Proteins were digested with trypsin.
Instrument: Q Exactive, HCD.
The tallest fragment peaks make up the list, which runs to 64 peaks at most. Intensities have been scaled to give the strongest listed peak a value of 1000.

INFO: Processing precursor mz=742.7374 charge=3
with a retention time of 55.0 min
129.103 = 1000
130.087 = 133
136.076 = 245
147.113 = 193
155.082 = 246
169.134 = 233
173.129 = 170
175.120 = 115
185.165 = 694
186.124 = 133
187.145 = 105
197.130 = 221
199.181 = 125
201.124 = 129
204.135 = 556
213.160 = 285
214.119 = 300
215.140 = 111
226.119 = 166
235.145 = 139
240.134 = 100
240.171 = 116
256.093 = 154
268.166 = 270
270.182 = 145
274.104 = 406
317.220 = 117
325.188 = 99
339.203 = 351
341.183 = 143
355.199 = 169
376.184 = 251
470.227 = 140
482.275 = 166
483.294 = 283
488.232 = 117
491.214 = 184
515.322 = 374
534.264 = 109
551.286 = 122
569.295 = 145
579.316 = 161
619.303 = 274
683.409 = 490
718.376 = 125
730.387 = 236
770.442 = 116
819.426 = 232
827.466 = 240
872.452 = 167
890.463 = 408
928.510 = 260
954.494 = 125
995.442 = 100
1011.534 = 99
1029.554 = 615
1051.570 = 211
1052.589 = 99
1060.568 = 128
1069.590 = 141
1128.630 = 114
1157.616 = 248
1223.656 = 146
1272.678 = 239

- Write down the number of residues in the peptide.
  Length: 23 residues.

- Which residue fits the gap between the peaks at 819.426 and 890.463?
  The distance between the peaks is 71.037, which fits the residue mass of alanine (A), 71.037.

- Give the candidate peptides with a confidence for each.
  GDTITVKPVASPGIATVKDGN[+0.9840]GK
Assignment confidence: 0.99
Next best: none in contention

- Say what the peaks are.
  y(1)-H2O	129.10
y(1)-NH3	130.09
y(1)	147.11
y(2)-H2O	186.12
y(2)	204.14
b(3)-H2O	256.09
internal-PVA	268.17
b(3)	274.10
internal-PGIA	339.20
internal-PVAS	355.20
y(4)	376.18
b(5)-H2O	470.23
b(5)	488.23
y(5)	491.21
b(6)-H2O	569.30
y(12)++	579.32
y(6)	619.30
y(7)	718.38
y(8)	819.43
y(9)-H2O	872.45
y(9)	890.46
b(11)-H2O	1051.57
y(11)	1060.57
b(11)	1069.59
y(12)	1157.62
b(13)	1223.66